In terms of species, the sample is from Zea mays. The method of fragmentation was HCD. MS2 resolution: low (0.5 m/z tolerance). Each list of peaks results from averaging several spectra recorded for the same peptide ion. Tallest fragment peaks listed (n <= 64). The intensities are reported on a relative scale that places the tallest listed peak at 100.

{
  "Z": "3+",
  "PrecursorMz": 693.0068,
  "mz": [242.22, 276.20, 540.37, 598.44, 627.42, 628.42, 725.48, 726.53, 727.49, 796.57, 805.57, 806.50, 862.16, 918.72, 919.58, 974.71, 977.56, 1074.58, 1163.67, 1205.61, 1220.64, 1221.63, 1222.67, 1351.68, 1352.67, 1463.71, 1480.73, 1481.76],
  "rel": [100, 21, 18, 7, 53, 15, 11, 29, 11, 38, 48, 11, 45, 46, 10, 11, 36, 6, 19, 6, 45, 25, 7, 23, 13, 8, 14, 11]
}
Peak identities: 276.20: y2 | 540.37: y4 | 627.42: y5 | 977.56: y8 | 1163.67: y9 | 1220.64: y10 | 1480.73: y12 | 805.57: y13^2 | 862.16: y14^2 | 918.72: y15^2 | 242.22: b2 | 1463.71: y12-NH3 | 796.57: y13-H2O^2 | 726.53: b6 or y6 | 1351.68: y11 or b11 | 628.42: y5 M+1 | 1221.63: y10 M+1 | 1481.76: y12 M+1
Proposed peptides: {"IQLIEEMGWNHVSTYEK": "99%"}
Molecular formula: C93H141N23O29S
Calculated monoisotopic mass: 2075.9986 Da
Matched intensity: 86%
Bonds covered: 10 of 16